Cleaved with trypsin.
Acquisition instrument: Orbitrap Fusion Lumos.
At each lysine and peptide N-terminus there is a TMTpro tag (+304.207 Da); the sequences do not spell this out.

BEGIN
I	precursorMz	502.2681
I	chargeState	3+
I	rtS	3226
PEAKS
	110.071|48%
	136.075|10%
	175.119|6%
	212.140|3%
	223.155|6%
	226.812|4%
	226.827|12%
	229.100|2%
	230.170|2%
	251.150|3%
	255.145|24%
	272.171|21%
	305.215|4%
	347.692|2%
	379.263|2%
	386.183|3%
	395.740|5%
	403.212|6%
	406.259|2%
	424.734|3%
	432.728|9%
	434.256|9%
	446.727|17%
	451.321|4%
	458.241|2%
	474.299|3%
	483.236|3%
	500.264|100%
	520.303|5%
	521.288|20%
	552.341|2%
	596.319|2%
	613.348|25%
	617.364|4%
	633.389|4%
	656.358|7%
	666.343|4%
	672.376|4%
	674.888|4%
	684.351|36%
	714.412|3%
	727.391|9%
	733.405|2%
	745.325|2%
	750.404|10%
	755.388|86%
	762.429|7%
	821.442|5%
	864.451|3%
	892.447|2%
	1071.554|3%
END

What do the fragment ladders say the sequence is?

The 3+ precursor at m/z 502.2681 corresponds to a neutral mass of 1503.782 Da.

y series, read from the C-terminus, beginning at water plus a proton (19.018):
y1 175.119: +156.101 = R
y2 272.171: +97.052 = P
y3 403.212: +131.041 = M
y4 500.264: +97.052 = P
y5 613.348: +113.084 = L/I
y6 750.404: +137.056 = H
y7 821.442: +71.038 = A
What remains between the final y ion and the whole peptide (MH+)? 683.35 = a gap, left open

Take a proton (1.007) as the start and read the b series from the N-terminus:
b1 434.256: +433.249 = E with the terminal +304.21
b2 521.288: +87.032 = S
b3 684.351: +163.063 = Y
b4 755.388: +71.037 = A
b5 892.447: +137.059 = H

Peptide matched to the spectrum: ESYAHLPMPR, computed mass 1503.783 Da. The ladders do not distinguish L from I.

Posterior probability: 99%
Peak identities: 110.071 -> immonium H; 136.075 -> immonium Y; 175.119 -> y1; 223.155 -> internal HL-28; 229.100 -> internal PM; 251.150 -> internal HL; 255.145 -> y2-17; 272.171 -> y2; 305.215 -> whole tag; 386.183 -> y3-17; 403.212 -> y3; 406.259 -> a1; 434.256 -> b1; 446.727 -> b5^2; 483.236 -> y4-17; 500.264 -> y4; 521.288 -> b2; 596.319 -> y5-17; 613.348 -> y5; 656.358 -> a3; 666.343 -> b3-18; 684.351 -> b3; 727.391 -> a4; 750.404 -> y6; 755.388 -> b4; 821.442 -> y7; 864.451 -> a5; 892.447 -> b5